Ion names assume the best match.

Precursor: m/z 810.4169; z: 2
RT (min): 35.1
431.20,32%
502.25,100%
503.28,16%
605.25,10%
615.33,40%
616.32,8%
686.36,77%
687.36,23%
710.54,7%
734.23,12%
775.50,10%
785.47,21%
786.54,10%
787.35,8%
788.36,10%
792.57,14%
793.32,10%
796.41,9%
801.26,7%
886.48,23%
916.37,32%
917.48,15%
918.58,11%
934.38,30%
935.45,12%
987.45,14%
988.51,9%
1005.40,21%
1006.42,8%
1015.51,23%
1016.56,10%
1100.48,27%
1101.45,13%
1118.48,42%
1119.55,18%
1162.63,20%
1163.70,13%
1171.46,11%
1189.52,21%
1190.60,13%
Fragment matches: y3+ +QQR = 431.20 | y4+ +A = 502.25 | y5+ +I = 615.33 | y6+ +A = 686.36 | y7+ +V = 785.47 | y8+ +T = 886.48 | y9+ +E = 1015.51 | y10+ +F = 1162.63 | y12++ +AW = 710.54 | b5+ = 605.25 | b6+ +E = 734.23 | b8+ +TV = 934.38 | b9+ +A = 1005.40 | b10+ +I = 1118.48 | b11+ +A = 1189.52 | b8-H2O+ = 916.37 | b9-H2O+ = 987.45 | b10-H2O+ = 1100.48 | b11-H2O+ = 1171.46 | p-H2O++ = 801.26 | y4+ isotope = 503.28 | y5+ isotope = 616.32 | y6+ isotope = 687.36 | y7+ isotope = 786.54 | b8-H2O+ isotope = 917.48 | b8+ isotope = 935.45 | b9-H2O+ isotope = 988.51 | b9+ isotope = 1006.42 | y9+ isotope = 1016.56 | b10-H2O+ isotope = 1101.45 | b10+ isotope = 1119.55 | y10+ isotope = 1163.70 | b11+ isotope = 1190.60
Call: AEAWFETVAIAQQR
Confidence in the match: 99%
Alternative assignments: none found
Formula: C73H110N20O22
Calculated mass: 1618.8104 Da
Precursor mass error: +5.5 ppm
Backbone bonds with an ion: 9 of 13
Source protein: Pre-mycofactocin synthase (mftD, P9WND7)
Residues: 2-15
Neutral mass: 1618.819 Da

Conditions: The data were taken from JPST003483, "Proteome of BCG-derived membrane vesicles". This sample is of Mycobacterium tuberculosis variant bovis BCG origin. The sample: strain: BCG; material: membrane vesicles; extract: SDS-PAGE in-gel tryptic digest. Proteolytic enzyme: trypsin. What were the spectra measured on? LTQ Orbitrap Velos Pro. MS2 resolution: low (0.5 m/z tolerance).